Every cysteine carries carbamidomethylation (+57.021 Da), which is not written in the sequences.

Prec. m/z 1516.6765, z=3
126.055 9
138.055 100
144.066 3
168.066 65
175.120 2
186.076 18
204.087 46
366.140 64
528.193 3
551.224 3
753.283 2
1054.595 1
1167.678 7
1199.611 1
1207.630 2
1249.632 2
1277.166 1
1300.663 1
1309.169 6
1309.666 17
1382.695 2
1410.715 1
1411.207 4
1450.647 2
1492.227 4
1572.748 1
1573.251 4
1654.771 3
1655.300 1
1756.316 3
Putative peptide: KIESINQQLLPLGNISDNM(ox)DR plus an N-glycan near 2134 Da; its composition is open (prob. 90%)
Ions assigned: 138.055 (oxonium HexNAc fragment), 144.066 (oxonium HexNAc fragment), 168.066 (oxonium HexNAc-2H2O), 175.120 (y1), 186.076 (oxonium HexNAc-H2O), 204.087 (oxonium HexNAc), 366.140 (oxonium HexHexNAc), 528.193 (oxonium Hex2HexNAc), 551.224 (y4), 753.283 (y6), 1054.595 (b9), 1167.678 (b10), 1207.630 (Y0^2+), 1309.169 (Y1^2+), 1309.666 (Y1^2+ isotope), 1410.715 (Y2^2+), 1572.748 (Y4^2+)

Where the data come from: Species: Homo sapiens. Conditions of this sample: material: integrin adhesion complexes from keratinocytes; time: 72 h culture; extract: DTBP-crosslinked integrin adhesion complex isolation, in-gel trypsin digestion. Proteins were proteolysed with trypsin. Tandem mass spectra were obtained on Q Exactive HF.